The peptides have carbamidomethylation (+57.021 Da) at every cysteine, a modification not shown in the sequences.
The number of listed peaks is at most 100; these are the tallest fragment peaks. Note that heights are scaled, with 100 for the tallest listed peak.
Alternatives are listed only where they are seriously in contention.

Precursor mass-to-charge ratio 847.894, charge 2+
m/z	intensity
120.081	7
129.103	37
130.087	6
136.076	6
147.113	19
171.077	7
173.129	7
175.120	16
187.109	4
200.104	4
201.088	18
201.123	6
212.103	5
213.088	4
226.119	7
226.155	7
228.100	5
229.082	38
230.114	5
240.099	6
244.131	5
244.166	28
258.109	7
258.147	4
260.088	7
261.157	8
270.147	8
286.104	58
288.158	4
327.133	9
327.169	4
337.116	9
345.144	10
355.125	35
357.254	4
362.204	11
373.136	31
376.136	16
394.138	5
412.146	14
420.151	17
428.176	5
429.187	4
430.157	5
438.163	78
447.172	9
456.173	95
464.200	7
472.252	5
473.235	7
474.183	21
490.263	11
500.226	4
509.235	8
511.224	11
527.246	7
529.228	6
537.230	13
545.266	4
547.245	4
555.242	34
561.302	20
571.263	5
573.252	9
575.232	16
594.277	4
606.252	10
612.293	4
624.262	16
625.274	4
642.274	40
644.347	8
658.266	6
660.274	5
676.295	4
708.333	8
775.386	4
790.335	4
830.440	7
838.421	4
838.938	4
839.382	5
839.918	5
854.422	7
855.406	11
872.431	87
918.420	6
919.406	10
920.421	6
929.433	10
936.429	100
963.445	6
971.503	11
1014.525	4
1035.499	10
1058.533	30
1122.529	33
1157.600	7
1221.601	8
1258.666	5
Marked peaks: y1 (147.11), y2 (261.16), y3 (362.20), y4 (490.26), y5 (561.30), y6 (708.33), y7 (839.38), y8 (936.43), y9 (1035.50), y10 (1122.53), y11 (1221.60), b2 (229.08), b3 (286.10), b4 (373.14), b5 (474.18), b6 (573.25), y1-H2O (129.10), y1-NH3 (130.09), y2-NH3 (244.13), y4-H2O (472.25), y4-NH3 (473.24), y8-CH4SO (872.43), y8-H2O (918.42), y8-NH3 (919.41), y9-CH4SO (971.50), y10-CH4SO (1058.53), y11-CH4SO (1157.60), b4-H2O (355.13), b5-H2O (456.17), b6-H2O (555.24), b7-H2O (642.27), a2 (201.09), a3 (258.11), a4 (345.14), int. TV-CO (173.13), int. VS (187.11), int. AQ (200.10), int. TV (201.12), int. QT-H2O (212.10), int. QT (230.11), int. DGS (260.09), int. STV-H2O (270.15), int. STV (288.16), int. PMM(ox) (376.14), int. PMM(ox)A (447.17), int. PMM(ox)AQ (575.23)
Call: (+26)-SDGSTVSVPMM(ox)AQTNK, 0.85
Calculated mass: 1693.7651 Da
Protein match: Plasminogen activator inhibitor 1 (SERPINE1, P05121)
Organism: Homo sapiens

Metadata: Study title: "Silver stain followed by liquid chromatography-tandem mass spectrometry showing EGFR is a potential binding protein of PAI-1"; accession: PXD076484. The sample material stems from Homo sapiens. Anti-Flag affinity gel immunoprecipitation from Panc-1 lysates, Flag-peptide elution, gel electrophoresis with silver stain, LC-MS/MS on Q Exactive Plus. The sample: strain: Panc-1; material: pancreatic ductal adenocarcinoma cells; treatment: pull-down with bait Flag-PAI-1; extract: anti-Flag immunoprecipitate. Protease used: trypsin. Mass spectrometer: Q Exactive Plus. Fragmentation method: HCD.